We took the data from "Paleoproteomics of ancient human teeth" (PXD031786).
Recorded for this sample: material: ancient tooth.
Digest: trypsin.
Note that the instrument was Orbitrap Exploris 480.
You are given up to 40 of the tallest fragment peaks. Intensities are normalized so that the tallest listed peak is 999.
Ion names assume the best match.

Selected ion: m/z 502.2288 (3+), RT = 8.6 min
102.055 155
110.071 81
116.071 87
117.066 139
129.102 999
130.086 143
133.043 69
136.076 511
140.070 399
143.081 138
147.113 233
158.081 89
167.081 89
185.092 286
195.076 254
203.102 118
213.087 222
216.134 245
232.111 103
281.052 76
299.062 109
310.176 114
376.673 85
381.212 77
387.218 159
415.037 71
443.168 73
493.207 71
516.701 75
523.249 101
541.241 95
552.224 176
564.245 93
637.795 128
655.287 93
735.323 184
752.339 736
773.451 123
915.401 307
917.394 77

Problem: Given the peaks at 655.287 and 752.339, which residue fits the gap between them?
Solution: Delta = 97.052; match: proline (P) (residue mass 97.053).

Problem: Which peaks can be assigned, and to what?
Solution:
147.113 → y1
310.176 → y2
381.212 → y3
541.241 → y4
655.287 → y5
752.339 → y6
376.673 → y6^2
915.401 → y7
637.795 → y11^2
129.102 → y1-H2O
130.086 → y1-NH3
213.087 → b2-H2O
735.323 → b7-H2O
102.055 → a1
203.102 → a2
216.134 → internal SK
443.168 → internal PNC[+57.0215]A
133.043 → C(cam) immonium
136.076 → Y immonium

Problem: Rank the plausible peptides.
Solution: ETGSSKYPNC[+57.0215]AYK (0.99)

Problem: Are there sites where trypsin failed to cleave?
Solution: 1, namely after K6.